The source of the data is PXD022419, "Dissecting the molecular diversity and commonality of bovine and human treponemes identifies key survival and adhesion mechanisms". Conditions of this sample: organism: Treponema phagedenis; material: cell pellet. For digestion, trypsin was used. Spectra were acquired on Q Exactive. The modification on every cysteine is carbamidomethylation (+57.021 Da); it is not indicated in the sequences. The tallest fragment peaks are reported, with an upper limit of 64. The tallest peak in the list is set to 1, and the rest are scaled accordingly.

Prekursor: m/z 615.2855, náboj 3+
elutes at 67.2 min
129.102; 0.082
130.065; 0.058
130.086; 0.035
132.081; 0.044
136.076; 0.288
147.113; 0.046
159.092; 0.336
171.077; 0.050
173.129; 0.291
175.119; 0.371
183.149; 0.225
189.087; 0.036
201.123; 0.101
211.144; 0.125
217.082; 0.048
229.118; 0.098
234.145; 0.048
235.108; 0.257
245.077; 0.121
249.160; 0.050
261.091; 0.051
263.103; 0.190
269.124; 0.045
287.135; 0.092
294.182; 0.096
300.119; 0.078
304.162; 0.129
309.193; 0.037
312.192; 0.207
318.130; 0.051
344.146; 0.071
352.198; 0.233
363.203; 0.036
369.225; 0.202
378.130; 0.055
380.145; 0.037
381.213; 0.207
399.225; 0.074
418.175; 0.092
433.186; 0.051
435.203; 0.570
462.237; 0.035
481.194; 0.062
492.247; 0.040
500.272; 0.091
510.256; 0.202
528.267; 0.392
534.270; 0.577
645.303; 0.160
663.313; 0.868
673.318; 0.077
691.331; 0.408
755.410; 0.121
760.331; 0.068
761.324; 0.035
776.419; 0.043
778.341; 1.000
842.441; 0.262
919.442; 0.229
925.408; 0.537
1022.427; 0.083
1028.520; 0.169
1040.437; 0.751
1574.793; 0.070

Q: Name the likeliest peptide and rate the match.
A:
1. PITSEYLDFDEVMER: confident

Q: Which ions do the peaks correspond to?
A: {"136.076": "immonium Y", "171.077": "int. TS-H2O", "175.119": "y1", "183.149": "a2", "189.087": "int. TS", "201.123": "int. LD-CO", "211.144": "b2", "217.082": "int. SE", "229.118": "int. LD", "235.108": "int. DF-CO", "245.077": "int. DE", "261.091": "int. ME", "263.103": "int. DF", "287.135": "y2-NH3", "294.182": "b3-H2O", "300.119": "int. TSE-H2O", "304.162": "y2", "312.192": "b3", "318.130": "int. TSE", "344.146": "int. DEV", "378.130": "int. DFD", "380.145": "int. SEY", "381.213": "b4-H2O", "399.225": "b4", "418.175": "y3-NH3", "435.203": "y3", "481.194": "int. TSEY", "500.272": "a5", "510.256": "b5-H2O", "528.267": "b5", "534.270": "y4", "645.303": "y5-H2O", "663.313": "y5", "673.318": "b6-H2O", "691.331": "b6", "760.331": "y6-H2O", "778.341": "y6", "919.442": "b8", "925.408": "y7", "1022.427": "y8-H2O", "1040.437": "y8"}

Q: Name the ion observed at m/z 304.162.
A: The peak at m/z 304.162 is the ion y2, which here means the last 2 residues (ER), charge 1+.

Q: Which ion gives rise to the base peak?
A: m/z 778.341 is due to y6, that is, the last 6 residues (DEVMER), charge 1+.

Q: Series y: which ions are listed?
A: y1, y2, y3, y4, y5, y6, y7 and y8.

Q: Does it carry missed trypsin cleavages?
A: The peptide contains none.